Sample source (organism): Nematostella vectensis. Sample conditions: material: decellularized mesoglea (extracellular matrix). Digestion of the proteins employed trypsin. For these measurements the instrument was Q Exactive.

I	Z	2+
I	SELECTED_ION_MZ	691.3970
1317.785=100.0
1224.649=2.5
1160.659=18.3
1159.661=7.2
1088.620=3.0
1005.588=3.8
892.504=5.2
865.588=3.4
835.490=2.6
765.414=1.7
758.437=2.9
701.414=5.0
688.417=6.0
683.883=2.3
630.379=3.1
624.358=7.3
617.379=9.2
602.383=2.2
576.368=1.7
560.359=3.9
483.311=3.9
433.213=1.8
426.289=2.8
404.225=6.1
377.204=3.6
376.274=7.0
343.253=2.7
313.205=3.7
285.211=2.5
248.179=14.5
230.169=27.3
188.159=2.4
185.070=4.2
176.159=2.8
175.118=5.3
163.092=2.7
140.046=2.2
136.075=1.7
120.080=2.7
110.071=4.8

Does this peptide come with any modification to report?
Yes. Modification entry: a TMT 6/10/11-plex tag on the N-terminus, oxidation on M1 and a TMT 6/10/11-plex tag on K9.

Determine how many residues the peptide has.
It contains 9 residues.

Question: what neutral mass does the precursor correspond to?
The neutral mass is 1380.779 Da, from (m/z − 1.00728) × 2.

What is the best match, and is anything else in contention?
[TMT6plex]-M[Oxidation]LGFAGPSK[TMT6plex]
Confidence: confident

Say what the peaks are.
Imm-F (120.08); cleaved tag (230.17); y1 (376.27); b1 (377.20); b2-CH4SO (426.29); b3-CH4SO (483.31); y3 (560.36); y4 (617.38); b4-CH4SO (630.38); y5 (688.42); b5-CH4SO (701.41); b6-CH4SO (758.44); b5 (765.41); y6 (835.49); y7 (892.50); y8 (1005.59)

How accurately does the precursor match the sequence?
The expected m/z is 691.3993, making the error -3.4 ppm.

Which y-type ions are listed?
y1, y3, y4, y5, y6, y7 and y8.

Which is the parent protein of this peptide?
SRCR domain-containing protein (NEMVEDRAFT_v1g60847, A7RVH4), residues 201 to 209.